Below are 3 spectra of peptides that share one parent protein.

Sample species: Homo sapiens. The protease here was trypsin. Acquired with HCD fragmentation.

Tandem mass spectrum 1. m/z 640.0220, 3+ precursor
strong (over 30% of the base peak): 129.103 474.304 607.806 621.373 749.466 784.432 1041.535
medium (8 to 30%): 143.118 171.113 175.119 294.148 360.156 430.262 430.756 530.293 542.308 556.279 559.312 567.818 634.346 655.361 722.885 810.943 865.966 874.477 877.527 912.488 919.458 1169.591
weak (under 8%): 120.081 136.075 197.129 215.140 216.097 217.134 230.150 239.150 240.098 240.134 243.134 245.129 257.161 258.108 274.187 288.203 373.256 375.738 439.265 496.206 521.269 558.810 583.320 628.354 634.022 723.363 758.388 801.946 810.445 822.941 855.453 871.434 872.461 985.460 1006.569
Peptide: GLQSRIEQEQKFTVVR
Estimated confidence: almost certain
Annotation: 120.081 [imm(F)]; 143.118 [a2]; 171.113 [b2]; 175.119 [y1]; 215.140 [int IE-CO]; 216.097 [int QS]; 240.098 [int EQ-H2O]; 243.134 [int IE]; 257.161 [y2-NH3]; 258.108 [int EQ]; 274.187 [y2]; 373.256 [y3]; 430.262 [y7-H2O^2]; 430.756 [y7-NH3^2]; 439.265 [y7^2]; 474.304 [y4]; 521.269 [b9^2]; 542.308 [b5]; 558.810 [y9-H2O^2]; 567.818 [y9^2]; 583.320 [y14^3]; 621.373 [y5]; 634.022 [prec-H2O^3]; 634.346 [prec-NH3^3]; 722.885 [b12^2]; 749.466 [y6]; 784.432 [b7]; 810.445 [y13^2]; 810.943 [y13^2+i]; 822.941 [b14^2]; 865.966 [y14-NH3^2]; 874.477 [y14^2]; 877.527 [y7]; 912.488 [b8]; 1006.569 [y8]; 1041.535 [b9]; 1169.591 [b10]

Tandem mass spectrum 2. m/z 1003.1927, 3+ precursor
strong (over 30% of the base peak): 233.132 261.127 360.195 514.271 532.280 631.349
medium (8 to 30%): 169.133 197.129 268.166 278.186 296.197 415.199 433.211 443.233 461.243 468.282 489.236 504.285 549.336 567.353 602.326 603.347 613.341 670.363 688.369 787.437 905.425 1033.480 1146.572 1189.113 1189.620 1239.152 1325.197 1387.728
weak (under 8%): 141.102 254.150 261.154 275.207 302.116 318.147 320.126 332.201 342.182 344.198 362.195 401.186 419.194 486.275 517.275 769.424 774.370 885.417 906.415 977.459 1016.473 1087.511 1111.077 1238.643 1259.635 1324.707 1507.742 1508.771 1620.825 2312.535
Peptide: M[Oxidation]LVTAVGVNSQTGIIFTLLGAGGEEEEKK
Estimated confidence: almost certain
Annotation: 197.129 [b2-CH4SO]; 233.132 [a2]; 261.127 [b2]; 275.207 [y2]; 296.197 [b3-CH4SO]; 332.201 [a3]; 342.182 [b3-H2O]; 360.195 [b3]; 443.233 [b4-H2O]; 461.243 [b4]; 468.282 [b5-CH4SO]; 504.285 [a5]; 514.271 [b5-H2O]; 532.280 [b5]; 567.353 [b6-CH4SO]; 613.341 [b6-H2O]; 631.349 [b6]; 670.363 [b7-H2O]; 688.369 [b7]; 769.424 [b8-H2O]; 787.437 [b8]; 905.425 [y8]; 1033.480 [y10]; 1111.077 [y21^2]; 1146.572 [y11]; 1189.113 [y23^2]; 1189.620 [y23^2+i]; 1238.643 [y24^2]; 1239.152 [y24^2+i]; 1259.635 [y12]; 1324.707 [y26^2]; 1387.728 [b14]

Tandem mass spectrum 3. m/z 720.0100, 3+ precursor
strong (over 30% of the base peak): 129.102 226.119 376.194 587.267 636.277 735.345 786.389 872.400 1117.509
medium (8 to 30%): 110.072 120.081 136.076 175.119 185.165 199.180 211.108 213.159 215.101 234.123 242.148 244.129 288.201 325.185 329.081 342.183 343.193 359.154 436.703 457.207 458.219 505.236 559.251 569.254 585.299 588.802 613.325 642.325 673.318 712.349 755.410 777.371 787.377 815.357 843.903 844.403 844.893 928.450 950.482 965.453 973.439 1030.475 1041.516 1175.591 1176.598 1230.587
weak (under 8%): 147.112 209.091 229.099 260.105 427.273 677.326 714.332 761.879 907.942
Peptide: [Acetyl]-SVDKDPMLLSGTHVMEGSGR
Estimated confidence: highly likely
Annotation: 110.072 [imm(H)]; 175.119 [y1]; 211.108 [b2-H2O]; 215.101 [int VD]; 229.099 [int PM]; 244.129 [int DK]; 342.183 [int PML]; 359.154 [int DKD]; 376.194 [y4]; 436.703 [y8^2]; 505.236 [y5]; 559.251 [y11^2]; 569.254 [b5-H2O]; 587.267 [b5]; 636.277 [y6]; 712.349 [b13^2]; 714.332 [prec-NH3^3]; 735.345 [y7]; 761.879 [b14^2]; 777.371 [y15-H2O^2]; 786.389 [y15^2]; 815.357 [b7]; 843.903 [y16^2]; 844.403 [y16^2+i]; 872.400 [y8]; 907.942 [y17^2]; 928.450 [b8]; 965.453 [y18^2]; 973.439 [y9]; 1030.475 [y10]; 1041.516 [b9]; 1117.509 [y11]; 1230.587 [y12]

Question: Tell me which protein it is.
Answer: Plasma membrane calcium-transporting ATPase 2 (ATP2B2, Q01814).

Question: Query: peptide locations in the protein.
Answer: GLQSRIEQEQKFTVVR (181-196), SVDKDPMLLSGTHVMEGSGR (251-270), MLVTAVGVNSQTGIIFTLLGAGGEEEEKK (271-299).

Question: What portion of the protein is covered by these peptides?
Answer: Of the 1243 residues in the protein, the peptides cover 65, or 5%.